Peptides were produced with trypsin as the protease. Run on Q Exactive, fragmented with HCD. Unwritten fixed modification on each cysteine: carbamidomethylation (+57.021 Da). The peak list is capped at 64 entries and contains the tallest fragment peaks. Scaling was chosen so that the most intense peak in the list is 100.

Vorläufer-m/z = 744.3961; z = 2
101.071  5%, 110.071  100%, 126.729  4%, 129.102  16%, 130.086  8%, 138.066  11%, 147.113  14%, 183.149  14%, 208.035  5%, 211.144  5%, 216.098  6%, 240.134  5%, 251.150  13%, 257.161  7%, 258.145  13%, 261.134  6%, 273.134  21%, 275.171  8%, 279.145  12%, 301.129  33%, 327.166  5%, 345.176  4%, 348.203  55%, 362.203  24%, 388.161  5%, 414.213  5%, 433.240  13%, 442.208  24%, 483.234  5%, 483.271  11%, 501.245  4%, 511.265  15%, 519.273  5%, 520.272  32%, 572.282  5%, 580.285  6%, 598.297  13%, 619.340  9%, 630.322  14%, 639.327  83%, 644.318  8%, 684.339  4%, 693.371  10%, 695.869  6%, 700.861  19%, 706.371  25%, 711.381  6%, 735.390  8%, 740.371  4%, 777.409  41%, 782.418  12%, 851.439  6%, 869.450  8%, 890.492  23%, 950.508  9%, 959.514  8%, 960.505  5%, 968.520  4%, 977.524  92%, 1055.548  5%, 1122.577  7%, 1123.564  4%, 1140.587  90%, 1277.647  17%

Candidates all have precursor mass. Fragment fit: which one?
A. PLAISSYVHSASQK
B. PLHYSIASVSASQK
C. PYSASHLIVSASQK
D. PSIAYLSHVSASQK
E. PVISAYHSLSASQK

The answer is PLHYSIASVSASQK, option B.

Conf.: 0.99
Ions assigned:
ion	m/z
imm H	110.071
y10	977.524
y11	1140.587
y12 2+	639.327
b3	348.203
y8	777.409
int HY	301.129
y5	520.272
y7	706.371
y3	362.203
y9	890.492
int HY-CO	273.134
y12	1277.647
y1-H2O	129.102
b4	511.265
y12-H2O 2+	630.322
a2	183.149
y1	147.113
int LH	251.150
y4	433.240
y2-NH3	258.145
b5	598.297
b7	782.418
a4	483.271
b6-H2O	693.371
y6	619.340
b9-H2O	950.508
b8	869.450
precursor-H2O 2+	735.390
y10-H2O	959.514
y2	275.171
y1-NH3	130.086
y11-H2O	1122.577
y2-H2O	257.161
y13 2+	695.869
b5-H2O	580.285
b6	711.381
b8-H2O	851.439
int SQ	216.098
b10-H2O 2+	519.273
int LHY	414.213
y10-NH3	960.505
b10	1055.548
b2	211.144
int HYS	388.161
imm Q	101.071
b9	968.520
y11-NH3	1123.564
int LHYS	501.245
y3-NH3	345.176